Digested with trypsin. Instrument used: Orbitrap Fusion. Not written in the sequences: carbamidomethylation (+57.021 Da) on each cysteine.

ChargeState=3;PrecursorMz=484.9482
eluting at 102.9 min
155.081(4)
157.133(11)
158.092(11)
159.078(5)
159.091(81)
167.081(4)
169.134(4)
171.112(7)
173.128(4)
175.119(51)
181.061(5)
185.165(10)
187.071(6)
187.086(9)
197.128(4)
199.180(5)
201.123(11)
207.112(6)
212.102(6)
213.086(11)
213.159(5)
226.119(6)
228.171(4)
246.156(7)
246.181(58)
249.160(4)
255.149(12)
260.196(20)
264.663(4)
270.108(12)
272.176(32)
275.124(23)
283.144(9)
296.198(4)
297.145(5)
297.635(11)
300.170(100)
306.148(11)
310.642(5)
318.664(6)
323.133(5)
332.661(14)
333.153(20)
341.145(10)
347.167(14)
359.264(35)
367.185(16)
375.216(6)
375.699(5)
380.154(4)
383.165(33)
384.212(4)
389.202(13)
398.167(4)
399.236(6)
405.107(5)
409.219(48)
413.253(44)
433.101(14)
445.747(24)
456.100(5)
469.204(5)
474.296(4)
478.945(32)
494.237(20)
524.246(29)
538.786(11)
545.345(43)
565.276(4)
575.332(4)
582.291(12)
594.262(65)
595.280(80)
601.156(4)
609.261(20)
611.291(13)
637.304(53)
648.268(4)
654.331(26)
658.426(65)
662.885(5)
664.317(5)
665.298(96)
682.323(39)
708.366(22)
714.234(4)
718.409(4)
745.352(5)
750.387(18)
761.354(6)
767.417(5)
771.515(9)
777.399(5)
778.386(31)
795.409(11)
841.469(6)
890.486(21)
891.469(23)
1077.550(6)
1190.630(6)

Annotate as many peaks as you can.
246.181 (y2 +VK); 359.264 (y3 +L); 545.345 (y4 +W); 658.426 (y5 +L); 771.515 (y6 +I); 662.885 (y11++); 611.291 (b5); 306.148 (b5++); 682.323 (b6 +A); 795.409 (b7 +I); 228.171 (y2-H2O); 264.663 (y4-NH3++); 383.165 (b3-NH3); 594.262 (b5-NH3); 297.145 (b5-H2O++); 297.635 (b5-NH3++); 664.317 (b6-H2O); 665.298 (b6-NH3); 332.661 (b6-H2O++); 333.153 (b6-NH3++); 777.399 (b7-H2O); 778.386 (b7-NH3); 389.202 (b7-H2O++); 890.486 (b8-H2O); 891.469 (b8-NH3); 445.747 (b8-H2O++); 1077.550 (b9-NH3); 538.786 (b9-H2O++); 1190.630 (b10-NH3); 654.331 (a6); 767.417 (a7); 478.945 (parent-H2O+++); 185.165 (int LV-CO); 212.102 (int PN); 213.159 (int LV); 272.176 (int LW-CO); 300.170 (int LW); 399.236 (int WLV); 413.253 (int ILW); 159.091 (imm(W))

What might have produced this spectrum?
QDRPNAILWLVK
Reliability: 0.99

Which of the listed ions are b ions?
b5, b6 and b7.

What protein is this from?
Cytoplasmic protein (SPO3566, Q5LMJ7, Ruegeria pomeroyi), residues 101 to 112.

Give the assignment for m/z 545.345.
Assignment for m/z 545.345: y4, i.e. the last 4 residues (WLVK), charge 1+.